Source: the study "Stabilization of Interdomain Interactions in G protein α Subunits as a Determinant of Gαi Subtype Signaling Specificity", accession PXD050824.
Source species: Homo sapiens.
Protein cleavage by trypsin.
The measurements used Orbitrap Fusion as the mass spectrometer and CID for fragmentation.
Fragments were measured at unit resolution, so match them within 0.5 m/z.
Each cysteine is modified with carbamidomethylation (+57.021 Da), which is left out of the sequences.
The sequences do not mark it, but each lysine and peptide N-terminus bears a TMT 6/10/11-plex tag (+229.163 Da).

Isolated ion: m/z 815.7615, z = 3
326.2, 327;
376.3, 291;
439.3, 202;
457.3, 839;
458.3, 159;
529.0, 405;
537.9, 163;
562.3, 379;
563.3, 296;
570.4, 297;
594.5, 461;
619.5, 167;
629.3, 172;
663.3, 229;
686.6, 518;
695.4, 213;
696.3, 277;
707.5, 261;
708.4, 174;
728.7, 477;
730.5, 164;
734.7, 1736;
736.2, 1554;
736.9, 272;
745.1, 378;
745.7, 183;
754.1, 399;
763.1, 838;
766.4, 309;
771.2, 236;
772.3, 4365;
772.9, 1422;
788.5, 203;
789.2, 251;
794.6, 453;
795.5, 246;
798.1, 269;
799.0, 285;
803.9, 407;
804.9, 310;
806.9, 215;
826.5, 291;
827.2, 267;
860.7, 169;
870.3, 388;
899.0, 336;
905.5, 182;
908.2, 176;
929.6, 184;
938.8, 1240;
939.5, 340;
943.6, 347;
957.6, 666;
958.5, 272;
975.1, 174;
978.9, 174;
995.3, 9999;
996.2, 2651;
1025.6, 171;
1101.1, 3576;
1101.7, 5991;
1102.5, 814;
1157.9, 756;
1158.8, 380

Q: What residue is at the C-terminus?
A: Leucine or isoleucine (L/I)

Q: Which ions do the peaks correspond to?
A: 457.3 is y(4)+; 570.4 is y(5)+ +L; 707.5 is y(6)+ +H; 794.6 is y(7)+ +S; 957.6 is y(8)+ +Y; 695.4 is b(11)++; 745.1 is b(12)++ +V; 826.5 is b(13)++ +Y; 938.8 is b(15)++ +SH; 995.3 is b(16)++ +L; 1101.1 is b(18)++ +PD; 1157.9 is b(19)++ +L; 439.3 is y(4)-H2O+; 939.5 is y(8)-H2O+; 736.2 is b(12)-H2O++; 458.3 is y(4)+ isotope; 795.5 is y(7)+ isotope; 958.5 is y(8)+ isotope

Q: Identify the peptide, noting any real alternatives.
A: SQEASQTLLDSVYSHLPDLL [near certain, 99%]

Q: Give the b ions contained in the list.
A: b11, b12, b13, b15, b16, b18 and b19.

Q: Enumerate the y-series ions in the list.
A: y4, y5, y6, y7 and y8.

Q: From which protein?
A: Tumor necrosis factor receptor superfamily member 21 (TNFRSF21, O75509), residues 636 to 655.